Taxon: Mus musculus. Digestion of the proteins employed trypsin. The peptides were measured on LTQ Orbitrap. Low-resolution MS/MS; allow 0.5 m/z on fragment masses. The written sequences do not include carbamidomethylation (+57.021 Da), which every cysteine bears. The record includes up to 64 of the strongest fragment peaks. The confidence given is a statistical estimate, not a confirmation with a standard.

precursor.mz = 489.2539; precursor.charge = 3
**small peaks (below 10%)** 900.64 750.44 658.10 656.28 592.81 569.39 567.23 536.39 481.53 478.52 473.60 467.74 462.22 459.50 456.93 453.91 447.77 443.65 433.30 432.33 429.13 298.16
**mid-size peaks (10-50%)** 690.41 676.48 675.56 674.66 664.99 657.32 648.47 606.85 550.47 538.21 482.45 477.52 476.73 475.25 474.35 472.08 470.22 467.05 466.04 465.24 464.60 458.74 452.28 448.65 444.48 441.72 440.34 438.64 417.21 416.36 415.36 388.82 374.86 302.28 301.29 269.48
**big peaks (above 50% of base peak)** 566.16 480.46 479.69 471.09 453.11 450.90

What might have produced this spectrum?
{"HCMHPLSVHLTK(+6.02)": "99%"}

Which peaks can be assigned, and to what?
298.16: b2
388.82: b6^2
429.13: b3
432.33: b7^2
450.90: y8^2
550.47: b9^2
566.16: b4
567.23: b4 13C
606.85: b10^2
648.47: b11-H2O^2
657.32: b11^2
664.99: y11^2
690.41: y6
900.64: y8

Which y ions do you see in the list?
y6, y8 and y11.

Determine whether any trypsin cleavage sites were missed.
Zero missed sites.